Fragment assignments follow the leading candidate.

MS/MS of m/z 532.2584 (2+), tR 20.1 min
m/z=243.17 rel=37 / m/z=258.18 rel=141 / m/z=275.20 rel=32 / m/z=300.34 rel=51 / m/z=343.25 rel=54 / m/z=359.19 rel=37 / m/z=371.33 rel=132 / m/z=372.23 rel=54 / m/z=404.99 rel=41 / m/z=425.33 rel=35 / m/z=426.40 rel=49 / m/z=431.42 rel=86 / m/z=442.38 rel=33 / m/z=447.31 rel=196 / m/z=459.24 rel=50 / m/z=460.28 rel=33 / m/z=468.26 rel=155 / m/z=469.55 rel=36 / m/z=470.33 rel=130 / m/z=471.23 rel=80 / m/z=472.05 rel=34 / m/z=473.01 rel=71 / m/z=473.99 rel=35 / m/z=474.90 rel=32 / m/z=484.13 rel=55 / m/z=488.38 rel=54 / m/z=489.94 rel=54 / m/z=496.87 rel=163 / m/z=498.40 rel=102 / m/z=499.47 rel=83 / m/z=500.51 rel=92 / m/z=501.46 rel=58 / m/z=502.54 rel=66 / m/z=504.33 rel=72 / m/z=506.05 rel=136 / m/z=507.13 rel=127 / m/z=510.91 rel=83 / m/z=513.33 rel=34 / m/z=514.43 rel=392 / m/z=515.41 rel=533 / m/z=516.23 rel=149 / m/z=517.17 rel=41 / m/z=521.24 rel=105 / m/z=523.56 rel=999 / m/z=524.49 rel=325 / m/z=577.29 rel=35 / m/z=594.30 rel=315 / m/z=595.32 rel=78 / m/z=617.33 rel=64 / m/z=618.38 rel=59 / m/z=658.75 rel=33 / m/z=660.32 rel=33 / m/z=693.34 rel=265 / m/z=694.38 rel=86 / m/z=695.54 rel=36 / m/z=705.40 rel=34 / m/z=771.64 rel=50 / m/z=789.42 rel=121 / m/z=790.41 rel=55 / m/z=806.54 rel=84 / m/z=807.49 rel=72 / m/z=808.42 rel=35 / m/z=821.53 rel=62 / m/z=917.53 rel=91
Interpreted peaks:
| m/z | ion |
|---|---|
| 258.18 | b3 |
| 275.20 | y2 |
| 343.25 | a4 |
| 371.33 | b4 |
| 442.38 | a5 |
| 447.31 | y4 |
| 468.26 | y8 2+ |
| 470.33 | b5 |
| 496.87 | y9 2+ |
| 523.56 | precursor-H2O 2+ |
| 577.29 | y5-NH3 |
| 594.30 | y5 |
| 595.32 | y5 M+1 |
| 617.33 | b6 |
| 693.34 | y6 |
| 694.38 | y6 M+1 |
| 789.42 | b8 |
| 790.41 | b8 M+1 |
| 806.54 | y7 |
| 917.53 | b9 or y8-H2O |
Hits:
1. AGELVM(ox)GDQK - 99%
Mods: oxidation on M6; Calculated monoisotopic mass: 1062.5016 Da; Precursor mass error: +0.6 ppm; Precursor neutral mass: 1062.502 Da; Order not fixed by the main ion series: G7-D8, Q9-K10

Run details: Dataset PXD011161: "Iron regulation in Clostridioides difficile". Source organism: Clostridioides difficile 050-P50-2011. Cells lysed by sonication in urea/thiourea/CHAPS buffer, acetone precipitation, SDS-PAGE with lanes cut into 10 slices, in-gel trypsin digestion; nanoLC (self-packed C18, 80 min acetic acid/acetonitrile gradient) on an Orbitrap Elite. Enzymatic digestion was performed using trypsin. Peptides were fragmented with CID and the spectra were recorded on LTQ Orbitrap Elite. Expect fragment mass errors of up to 0.5 m/z.